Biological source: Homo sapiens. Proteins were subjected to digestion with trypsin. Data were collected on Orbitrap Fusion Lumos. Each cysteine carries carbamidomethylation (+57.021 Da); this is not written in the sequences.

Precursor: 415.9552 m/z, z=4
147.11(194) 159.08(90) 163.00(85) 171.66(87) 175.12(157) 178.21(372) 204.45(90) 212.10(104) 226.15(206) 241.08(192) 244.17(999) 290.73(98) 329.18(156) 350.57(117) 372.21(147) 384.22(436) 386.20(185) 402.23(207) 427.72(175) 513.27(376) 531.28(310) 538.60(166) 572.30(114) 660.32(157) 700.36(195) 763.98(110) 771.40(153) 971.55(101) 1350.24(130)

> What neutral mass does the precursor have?
A neutral mass of 1659.792 Da follows from (m/z − 1.00728) × 4.

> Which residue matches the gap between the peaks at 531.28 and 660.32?
That is a gap of 129.04, so it matches glutamate (E) (residue mass 129.04).

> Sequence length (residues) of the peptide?
16 residues long.

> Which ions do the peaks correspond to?
y(1) +K 147.11; y(2) +P 244.17; y(4) +GT 402.23; y(5) +E 531.28; y(6) +E 660.32; b(7) 700.36; b(8) +A 771.40; b(8)²⁺ 386.20; y(2)-H2O 226.15; y(4)-H2O 384.22; y(5)-H2O 513.27; b(9)-H2O²⁺ 427.72; GT internal 159.08; KAE internal 329.18

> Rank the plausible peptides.
DKKAEGAATEEEGTPK (very strong, 99%)

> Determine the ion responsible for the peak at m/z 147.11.
m/z 147.11 is y(1): the last residue (K), charge 1+.

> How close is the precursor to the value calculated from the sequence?
The theoretical m/z is 415.9561, which gives an error of -2.1 ppm.